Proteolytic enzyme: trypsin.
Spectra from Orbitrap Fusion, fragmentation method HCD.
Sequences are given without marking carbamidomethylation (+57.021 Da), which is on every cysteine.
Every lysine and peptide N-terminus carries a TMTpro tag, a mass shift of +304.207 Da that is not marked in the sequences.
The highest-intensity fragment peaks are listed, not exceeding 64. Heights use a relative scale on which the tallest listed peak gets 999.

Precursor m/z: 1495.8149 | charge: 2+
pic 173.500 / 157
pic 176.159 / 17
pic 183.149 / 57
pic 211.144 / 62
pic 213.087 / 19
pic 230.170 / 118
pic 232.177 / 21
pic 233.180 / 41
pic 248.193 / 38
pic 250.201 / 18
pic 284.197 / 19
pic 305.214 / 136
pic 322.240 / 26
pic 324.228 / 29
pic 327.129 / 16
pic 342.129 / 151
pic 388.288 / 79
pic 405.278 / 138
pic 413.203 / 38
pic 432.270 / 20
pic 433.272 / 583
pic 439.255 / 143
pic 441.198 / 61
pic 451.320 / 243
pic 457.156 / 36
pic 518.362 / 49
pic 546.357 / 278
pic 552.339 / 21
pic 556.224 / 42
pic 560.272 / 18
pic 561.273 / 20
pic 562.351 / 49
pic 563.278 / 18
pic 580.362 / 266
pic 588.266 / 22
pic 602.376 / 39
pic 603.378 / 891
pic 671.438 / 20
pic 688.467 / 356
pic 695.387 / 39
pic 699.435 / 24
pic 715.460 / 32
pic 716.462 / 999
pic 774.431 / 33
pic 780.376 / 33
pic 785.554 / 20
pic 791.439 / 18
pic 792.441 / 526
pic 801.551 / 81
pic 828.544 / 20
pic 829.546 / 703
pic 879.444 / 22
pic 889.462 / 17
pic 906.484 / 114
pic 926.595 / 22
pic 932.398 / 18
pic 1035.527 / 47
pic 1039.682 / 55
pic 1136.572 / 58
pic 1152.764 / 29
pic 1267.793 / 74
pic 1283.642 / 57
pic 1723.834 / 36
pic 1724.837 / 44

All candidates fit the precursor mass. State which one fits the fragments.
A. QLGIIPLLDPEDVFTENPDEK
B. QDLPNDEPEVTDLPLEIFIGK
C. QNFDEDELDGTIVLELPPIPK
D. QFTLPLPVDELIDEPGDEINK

Answer: A
b and y ions matched: 18 for A, 2 for B, 2 for C and 2 for D.

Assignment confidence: 0.99
Explained peaks:
- 183.15: internal IP-CO
- 211.14: internal IP
- 213.09: internal DP
- 284.20: internal LGI
- 305.21: intact tag
- 324.23: internal IIP
- 327.13: internal NPD
- 342.13: internal DPE
- 405.28: a1
- 433.27: b1
- 439.26: internal PLLD
- 441.20: internal PEDV
- 451.32: y1
- 457.16: internal DPED
- 518.36: a2
- 546.36: b2
- 562.35: y2-H2O
- 580.36: y2
- 588.27: internal PEDVF
- 603.38: b3
- 688.47: a4
- 695.39: y3
- 699.44: b4-NH3
- 716.46: b4
- 774.43: y4-H2O
- 792.44: y4
- 801.55: a5
- 829.55: b5
- 889.46: y5-NH3
- 906.48: y5
- 926.60: b6
- 1035.53: y6
- 1039.68: b7
- 1136.57: y7
- 1152.76: b8
- 1267.79: b9
- 1283.64: y8
- 1723.83: y12
- 1724.84: y12 13C